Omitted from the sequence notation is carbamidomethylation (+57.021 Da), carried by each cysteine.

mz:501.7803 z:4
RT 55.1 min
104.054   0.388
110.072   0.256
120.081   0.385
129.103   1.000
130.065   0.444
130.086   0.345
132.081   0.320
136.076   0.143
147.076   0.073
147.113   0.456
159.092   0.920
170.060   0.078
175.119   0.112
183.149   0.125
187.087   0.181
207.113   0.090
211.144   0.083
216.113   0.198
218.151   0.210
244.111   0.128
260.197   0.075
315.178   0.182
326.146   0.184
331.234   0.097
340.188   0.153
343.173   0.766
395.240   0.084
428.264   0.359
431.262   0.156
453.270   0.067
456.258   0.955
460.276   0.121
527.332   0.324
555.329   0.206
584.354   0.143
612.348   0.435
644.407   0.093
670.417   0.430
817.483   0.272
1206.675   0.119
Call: RGELVGWSSSKFPIELAK (prob. 99%)
Modifications: none
Elemental formula: C92H146N24O26
Calculated monoisotopic mass: 2003.0840 Da
Precursor mass error: +4.0 ppm
Backbone bonds with an ion: 11 of 17
Observed mass: 2003.092 Da
Assignments:
120.081 → immonium F
129.103 → y1-H2O
130.086 → y1-NH3
147.113 → y1
159.092 → immonium W
183.149 → internal PI-CO
211.144 → internal PI
216.113 → internal GW-CO
218.151 → y2
244.111 → internal GW
315.178 → a3
326.146 → b3-NH3
331.234 → y3
340.188 → internal PIE
343.173 → b3
428.264 → a4
453.270 → internal PIEL
456.258 → b4
460.276 → y4
527.332 → a5
555.329 → b5
584.354 → a6
612.348 → b6
670.417 → y6
817.483 → y7
1206.675 → y11

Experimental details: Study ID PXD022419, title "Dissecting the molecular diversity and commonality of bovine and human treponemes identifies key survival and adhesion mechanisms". Proteins were subjected to digestion with trypsin. Mass spectrometer: Q Exactive.